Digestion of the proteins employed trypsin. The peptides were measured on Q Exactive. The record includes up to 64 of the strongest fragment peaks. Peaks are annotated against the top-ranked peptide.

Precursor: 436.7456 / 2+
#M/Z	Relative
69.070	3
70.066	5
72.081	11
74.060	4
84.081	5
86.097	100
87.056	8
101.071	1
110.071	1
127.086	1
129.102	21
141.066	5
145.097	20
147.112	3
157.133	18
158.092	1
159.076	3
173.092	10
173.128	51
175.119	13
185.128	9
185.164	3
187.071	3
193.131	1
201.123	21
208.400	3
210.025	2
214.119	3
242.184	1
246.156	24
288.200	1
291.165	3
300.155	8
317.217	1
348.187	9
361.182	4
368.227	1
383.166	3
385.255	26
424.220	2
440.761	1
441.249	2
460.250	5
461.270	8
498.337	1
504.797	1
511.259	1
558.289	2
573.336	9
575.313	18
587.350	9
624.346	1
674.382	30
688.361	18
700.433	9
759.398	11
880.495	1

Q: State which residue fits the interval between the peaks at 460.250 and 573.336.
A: The difference is 113.086, which corresponds to leucine or isoleucine (L/I), residue mass 113.084.

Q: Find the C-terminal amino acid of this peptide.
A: Arginine (R).

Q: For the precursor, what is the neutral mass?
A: Subtract 1.00728 from the m/z and multiply the result by 2: 871.477 Da.

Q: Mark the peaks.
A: imm. V = 72.081, imm. L/I = 86.097, a2 = 157.133, y1-NH3 = 158.092, internal-AD-CO = 159.076, y1 = 175.119, b2 = 185.128, internal-AD = 187.071, y2 = 246.156, b3 = 300.155, y3 = 361.182, y4 = 460.250, y5 = 573.336, y6 = 688.361, y7 = 759.398

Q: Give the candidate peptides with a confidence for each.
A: IADLVDAR
Chance of being right: 0.99